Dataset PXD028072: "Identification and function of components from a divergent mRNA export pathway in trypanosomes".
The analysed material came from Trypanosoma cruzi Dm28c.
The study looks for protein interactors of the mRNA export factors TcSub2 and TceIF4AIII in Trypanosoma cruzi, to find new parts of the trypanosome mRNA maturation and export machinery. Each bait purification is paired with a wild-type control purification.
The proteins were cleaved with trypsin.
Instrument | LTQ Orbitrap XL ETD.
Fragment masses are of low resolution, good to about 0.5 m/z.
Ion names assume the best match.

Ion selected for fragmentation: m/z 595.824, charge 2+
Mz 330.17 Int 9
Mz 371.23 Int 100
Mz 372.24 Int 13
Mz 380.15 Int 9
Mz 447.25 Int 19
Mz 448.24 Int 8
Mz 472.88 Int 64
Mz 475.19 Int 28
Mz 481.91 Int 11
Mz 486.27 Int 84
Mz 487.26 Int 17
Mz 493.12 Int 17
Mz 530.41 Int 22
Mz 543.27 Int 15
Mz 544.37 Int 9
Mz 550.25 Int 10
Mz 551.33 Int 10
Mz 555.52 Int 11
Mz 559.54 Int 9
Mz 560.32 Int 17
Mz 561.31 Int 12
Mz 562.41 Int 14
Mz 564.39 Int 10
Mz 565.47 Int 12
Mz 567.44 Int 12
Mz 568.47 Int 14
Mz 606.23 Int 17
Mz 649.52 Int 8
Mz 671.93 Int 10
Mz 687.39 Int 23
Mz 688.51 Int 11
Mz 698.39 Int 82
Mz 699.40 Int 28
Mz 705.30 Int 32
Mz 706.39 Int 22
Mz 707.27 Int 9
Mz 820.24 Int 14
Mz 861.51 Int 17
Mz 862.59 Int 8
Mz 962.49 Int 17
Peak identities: 371.23 is y(3) | 486.27 is y(4) | 698.39 is y(6) | 472.88 is y(8)-H2O^2 | 705.30 is b(6) | 475.19 is b(4)-H2O | 699.40 is y(6) isotope | 687.39 is b(6)-H2O | 861.51 is y(7) | 493.12 is b(4) | 606.23 is b(5) | 962.49 is y(8) | 487.26 is y(4) isotope | 820.24 is b(7) | 372.24 is y(3) isotope | 481.91 is y(8)^2 | 688.51 is b(6)-H2O isotope | 330.17 is b(3) | 862.59 is y(7) isotope
Peptide candidates:
#1 LDTYLVDPVR | 99%
Mods: none; Intensity explained: 69%